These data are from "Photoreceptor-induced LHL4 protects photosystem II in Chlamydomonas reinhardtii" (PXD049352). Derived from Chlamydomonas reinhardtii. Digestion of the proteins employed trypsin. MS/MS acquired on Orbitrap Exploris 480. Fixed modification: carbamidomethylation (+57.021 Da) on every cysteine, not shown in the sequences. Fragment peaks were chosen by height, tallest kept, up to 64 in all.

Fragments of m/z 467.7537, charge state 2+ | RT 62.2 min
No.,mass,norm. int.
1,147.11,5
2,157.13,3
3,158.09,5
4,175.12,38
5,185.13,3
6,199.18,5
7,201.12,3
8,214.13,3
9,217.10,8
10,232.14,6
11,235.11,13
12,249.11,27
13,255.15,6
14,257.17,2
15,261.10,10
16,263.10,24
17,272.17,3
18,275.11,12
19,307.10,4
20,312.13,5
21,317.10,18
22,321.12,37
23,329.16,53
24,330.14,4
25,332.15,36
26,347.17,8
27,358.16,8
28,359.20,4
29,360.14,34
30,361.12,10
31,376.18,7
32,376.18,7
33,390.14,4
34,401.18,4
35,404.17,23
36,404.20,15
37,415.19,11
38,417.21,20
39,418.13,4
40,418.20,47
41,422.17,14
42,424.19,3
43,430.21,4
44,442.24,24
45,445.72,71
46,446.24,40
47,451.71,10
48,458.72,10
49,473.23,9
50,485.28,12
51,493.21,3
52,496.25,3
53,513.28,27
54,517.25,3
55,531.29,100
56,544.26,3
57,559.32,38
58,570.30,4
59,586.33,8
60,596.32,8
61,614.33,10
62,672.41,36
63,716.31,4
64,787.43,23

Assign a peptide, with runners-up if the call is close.
1. FDLLSSPR (confidence 99%)

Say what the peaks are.
158.09 y1-NH3, 175.12 y1, 235.11 a2, 255.15 y2-NH3, 263.10 b2, 272.17 y2, 359.20 y3, 376.18 b3, 446.24 y4, 559.32 y5, 672.41 y6, 787.43 y7

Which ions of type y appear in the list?
y1, y2, y3, y4, y5, y6 and y7.

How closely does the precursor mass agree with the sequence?
The error is +0.9 ppm, given a calculated m/z of 467.7533.